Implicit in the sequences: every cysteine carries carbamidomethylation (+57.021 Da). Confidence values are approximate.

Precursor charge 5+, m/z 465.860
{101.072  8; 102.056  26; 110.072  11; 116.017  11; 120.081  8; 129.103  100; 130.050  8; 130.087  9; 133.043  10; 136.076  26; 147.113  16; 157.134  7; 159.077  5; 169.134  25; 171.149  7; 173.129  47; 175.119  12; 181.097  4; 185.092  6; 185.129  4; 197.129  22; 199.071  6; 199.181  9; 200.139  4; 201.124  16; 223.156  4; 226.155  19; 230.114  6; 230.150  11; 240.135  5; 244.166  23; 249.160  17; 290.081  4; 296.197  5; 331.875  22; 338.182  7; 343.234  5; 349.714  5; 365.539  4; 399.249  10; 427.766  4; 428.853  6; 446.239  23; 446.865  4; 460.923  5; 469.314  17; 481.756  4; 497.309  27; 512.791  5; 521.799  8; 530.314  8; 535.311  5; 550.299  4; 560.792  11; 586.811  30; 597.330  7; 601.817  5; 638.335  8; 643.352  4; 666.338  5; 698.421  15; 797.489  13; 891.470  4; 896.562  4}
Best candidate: TKIKELNNTCEPVVTQPKPK picked at isotope +1
Confidence in the match: 0.90
Molecular formula: C101H174N28O32S; Calculated mass: 2323.2570 Da; Bonds covered: 11 of 19; Protein: Heat shock protein 105 kDa (HSPH1, Q92598); Position in protein: 787-806; Organism: Homo sapiens; Stretches of unproven order: T1-K2, K4-T9, T15-Q16, P17-K18
Explained peaks:
- y(1), 147.113
- y(2), 244.166
- y(4), 469.314
- y(6), 698.421
- y(6)++, 349.714
- y(7), 797.489
- y(7)++, 399.249
- y(8), 896.562
- y(9)++, 497.309
- y(9)+++, 331.875
- b(2), 230.150
- b(3), 343.234
- b(9)++, 521.799
- b(10)++, 601.817
- b(11)++, 666.338
- y(1)-H2O, 129.103
- y(1)-NH3, 130.087
- y(2)-H2O, 226.155
- b(9)-H2O++, 512.791
- int. PVV, 296.197
- imm Q, 101.072
- imm E, 102.056
- imm C(cam), 133.043

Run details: The sample was prepared from Homo sapiens. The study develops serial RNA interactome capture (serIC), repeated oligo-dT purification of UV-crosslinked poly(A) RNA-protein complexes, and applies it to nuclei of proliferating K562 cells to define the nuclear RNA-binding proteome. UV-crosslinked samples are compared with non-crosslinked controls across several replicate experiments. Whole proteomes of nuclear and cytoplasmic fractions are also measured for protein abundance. Sample conditions: strain: K562; material: cytoplasmic fraction; extract: total protein; method: nanoLC-MS/MS Q Exactive Plus, data-dependent. Protease used: trypsin. Peptide fragmentation: HCD.